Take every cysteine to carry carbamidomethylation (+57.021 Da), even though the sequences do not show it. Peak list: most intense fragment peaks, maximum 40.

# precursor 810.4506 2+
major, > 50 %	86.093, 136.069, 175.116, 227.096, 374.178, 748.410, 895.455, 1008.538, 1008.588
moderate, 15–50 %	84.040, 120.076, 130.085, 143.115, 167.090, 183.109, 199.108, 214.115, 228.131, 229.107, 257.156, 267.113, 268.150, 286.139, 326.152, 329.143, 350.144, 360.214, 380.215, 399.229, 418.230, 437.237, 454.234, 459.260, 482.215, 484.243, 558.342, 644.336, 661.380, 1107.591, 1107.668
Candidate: LGIDNVIFSPEFLR 0.90
Error: +9.1 ppm
Explained intensity: 28%
Order not shown by the fragments: L1-N5, F8-L13
Identified fragments: [(86.093, "immonium L/I"), (143.115, "a2"), (175.116, "y1"), (329.143, "internal DNV"), (644.336, "y5-NH3"), (895.455, "y7"), (1008.538, "y8"), (1107.591, "y9")]

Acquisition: Taxonomy: Klebsiella pneumoniae. Conditions of this sample: extract: phosphopeptide enrichment. The sample was digested using trypsin. Recorded on TripleTOF 5600.